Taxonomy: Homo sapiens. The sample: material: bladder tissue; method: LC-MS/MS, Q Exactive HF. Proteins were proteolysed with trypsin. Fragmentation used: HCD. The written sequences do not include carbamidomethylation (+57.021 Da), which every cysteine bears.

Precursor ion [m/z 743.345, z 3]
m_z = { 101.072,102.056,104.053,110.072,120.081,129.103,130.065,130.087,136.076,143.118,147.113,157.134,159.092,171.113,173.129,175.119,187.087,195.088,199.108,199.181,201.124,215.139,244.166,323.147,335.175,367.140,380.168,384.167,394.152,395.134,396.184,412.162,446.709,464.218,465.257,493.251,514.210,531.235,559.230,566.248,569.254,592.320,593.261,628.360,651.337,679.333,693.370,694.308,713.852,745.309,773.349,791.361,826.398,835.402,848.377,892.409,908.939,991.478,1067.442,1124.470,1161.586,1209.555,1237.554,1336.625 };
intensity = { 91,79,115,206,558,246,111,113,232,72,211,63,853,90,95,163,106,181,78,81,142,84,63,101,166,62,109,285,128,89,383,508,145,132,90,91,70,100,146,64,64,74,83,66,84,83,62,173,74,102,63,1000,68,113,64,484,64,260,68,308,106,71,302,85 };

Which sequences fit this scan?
{"(pyro)-QNWFWGHQGLVTPTEEGMK": "very strong"}

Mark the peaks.
791.361  y7
159.092  imm. W
120.081  imm. F
412.162  b3
892.409  y8
396.184  y7++
1124.470  b9
1237.554  b10
384.167  a3
991.478  y9
129.103  y1-H2O
147.113  y1
110.072  imm. H
195.088  internal GH
694.308  y6
335.175  y3
559.230  b4
446.709  y8++
201.124  internal VT
464.218  y4
394.152  b3-H2O
104.053  imm. M
130.087  y1-NH3
835.402  y15++
380.168  internal GHQG
1161.586  y11
745.309  b5
323.147  internal GHQ
531.235  a4
173.129  internal VT-CO
101.072  imm. Q
171.113  internal GL
395.134  b3-NH3
1336.625  b11
593.261  y5
102.056  imm. E
199.108  internal TP
713.852  y13++
143.118  internal GL-CO
1209.555  a10
1067.442  b8
826.398  y15-H2O++
908.939  y16++
773.349  y7-H2O